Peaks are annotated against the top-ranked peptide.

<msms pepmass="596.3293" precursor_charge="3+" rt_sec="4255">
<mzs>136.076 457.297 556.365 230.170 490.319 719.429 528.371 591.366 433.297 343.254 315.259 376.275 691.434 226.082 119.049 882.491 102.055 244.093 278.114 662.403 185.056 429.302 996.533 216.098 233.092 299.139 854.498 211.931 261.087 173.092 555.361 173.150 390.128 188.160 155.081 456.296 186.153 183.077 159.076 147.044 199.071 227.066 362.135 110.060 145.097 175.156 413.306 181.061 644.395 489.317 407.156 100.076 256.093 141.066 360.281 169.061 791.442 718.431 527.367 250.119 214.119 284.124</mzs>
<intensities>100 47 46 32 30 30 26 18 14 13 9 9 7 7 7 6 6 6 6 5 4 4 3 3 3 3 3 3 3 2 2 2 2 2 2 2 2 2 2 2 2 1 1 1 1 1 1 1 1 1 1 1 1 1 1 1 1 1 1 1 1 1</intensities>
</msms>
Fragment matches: y1+ +K(tmt) (376.28), y2+ +G (433.30), y3+ +G (490.32), y4+ +T (591.37), y5+ +A (662.40), y6+ +E (791.44), b1+ +(tmt)-I (343.25), b2+ +N (457.30), b3+ +V (556.37), b4+ +Y (719.43), b5+ +Y (882.49), b6+ +N (996.53), y5-H2O+ (644.40), a1+ (315.26), a2+ (429.30), a3+ (528.37), a4+ (691.43), a5+ (854.50), int TG-H2O (141.07), int AT-CO (145.10), int AT-H2O (155.08), int TG (159.08), int AT (173.09), int NV (214.12), int TGG (216.10), int NE-H2O (226.08), int NE (244.09), int YN-CO (250.12), int YN (278.11), int YNE (407.16), immonium E (102.06), immonium Y (136.08), tag ion (230.17)
Peptide: (tmt)-INVYYNEATGGK(tmt)
P(correct): 0.99
PTMs: a TMT 6/10/11-plex tag on the N-terminus and a TMT 6/10/11-plex tag on K12
Chemical formula: C75[13C]8H129N17[15N]2O24
Monoisotopic mass: 1785.9667 Da
Precursor mass error: -0.3 ppm
Matched intensity: 89%
Protein: Tubulin beta-4B chain (TUBB4B, P68371)
Taxon: Homo sapiens
Precursor neutral mass: 1785.966 Da

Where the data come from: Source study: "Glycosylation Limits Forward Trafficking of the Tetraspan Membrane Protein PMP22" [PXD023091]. The specimen is from Homo sapiens. Recorded for this sample: strain: HEK293; material: cell lysate; treatment: anti-myc co-immunoprecipitation (PMP22 bait); extract: anti-myc immunoprecipitate; method: TMT 6-plex, MudPIT LC-MS/MS. Cleaved with trypsin. Precursor fragmentation: HCD.